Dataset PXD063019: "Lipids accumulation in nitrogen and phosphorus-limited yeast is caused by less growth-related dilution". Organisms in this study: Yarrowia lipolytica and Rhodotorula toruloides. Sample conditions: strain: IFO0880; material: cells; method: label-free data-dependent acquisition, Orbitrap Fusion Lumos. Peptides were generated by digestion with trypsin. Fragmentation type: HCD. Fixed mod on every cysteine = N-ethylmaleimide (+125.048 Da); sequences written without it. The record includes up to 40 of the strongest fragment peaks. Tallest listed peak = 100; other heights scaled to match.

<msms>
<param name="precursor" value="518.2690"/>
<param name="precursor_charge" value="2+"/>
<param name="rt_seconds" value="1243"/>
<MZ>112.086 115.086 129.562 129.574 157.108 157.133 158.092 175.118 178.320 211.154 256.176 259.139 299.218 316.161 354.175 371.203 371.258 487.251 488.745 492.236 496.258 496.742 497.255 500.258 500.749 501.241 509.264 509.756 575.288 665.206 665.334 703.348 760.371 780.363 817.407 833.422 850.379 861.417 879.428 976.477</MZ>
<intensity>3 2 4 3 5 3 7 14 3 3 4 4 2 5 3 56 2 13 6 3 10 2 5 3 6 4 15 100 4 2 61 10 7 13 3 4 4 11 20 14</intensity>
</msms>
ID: RVDFGQGTR
Probability: 99%
Other candidates: none close
Modifications: none
Theoretical neutral mass: 1034.5257 Da
Mass error: -2.2 ppm
Explained intensity: 79%
Bond coverage: 7 of 8
Order not shown by the fragments: F4-G5
Assignments: [(112.086, "imm(R-NH3)"), (157.108, "y1-H2O"), (158.092, "y1-NH3"), (175.118, "y1"), (256.176, "b2"), (259.139, "y2-NH3"), (316.161, "y3-NH3"), (354.175, "b3-NH3"), (371.203, "b3"), (500.258, "b4-H2O"), (501.241, "b4-NH3"), (509.264, "precursor-H2O^2+"), (509.756, "precursor-NH3^2+"), (575.288, "b5"), (665.334, "y6"), (703.348, "b6"), (760.371, "b7"), (780.363, "y7"), (833.422, "a8"), (861.417, "b8"), (879.428, "y8")]